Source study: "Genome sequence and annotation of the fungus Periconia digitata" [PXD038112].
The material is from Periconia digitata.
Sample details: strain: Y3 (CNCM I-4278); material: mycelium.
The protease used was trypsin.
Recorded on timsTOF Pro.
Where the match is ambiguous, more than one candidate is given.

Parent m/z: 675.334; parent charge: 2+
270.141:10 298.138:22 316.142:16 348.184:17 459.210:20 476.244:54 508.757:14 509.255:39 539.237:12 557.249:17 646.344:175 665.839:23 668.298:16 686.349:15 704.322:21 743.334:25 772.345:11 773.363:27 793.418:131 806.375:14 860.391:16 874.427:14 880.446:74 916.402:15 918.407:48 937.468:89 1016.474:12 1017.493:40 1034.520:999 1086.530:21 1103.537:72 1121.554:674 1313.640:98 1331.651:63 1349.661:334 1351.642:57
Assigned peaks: y10 = 1034.520, y11 = 1121.554, precursor = 1349.661, y6 = 646.344, y7 = 793.418, y9 = 937.468, y8 = 880.446, y11-18 = 1103.537, y4 = 476.244, y10-17 = 1017.493, y10-17^2 = 509.255, b8-18 = 743.334, b3-18 = 298.138, b7 = 704.322, y4-17 = 459.210, b6 = 557.249, y3 = 348.184, b9 = 874.427, y10-18^2 = 508.757, b6-18 = 539.237
Peptide: EVSPGSFGIQNSK (confidence 99%)
PTMs: none
Molecular formula: C58H92N16O21
Theoretical neutral mass: 1348.6623 Da
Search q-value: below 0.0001
From protein: Uncharacterized protein (PDIGIT_LOCUS11428, A0A9W4XRT3)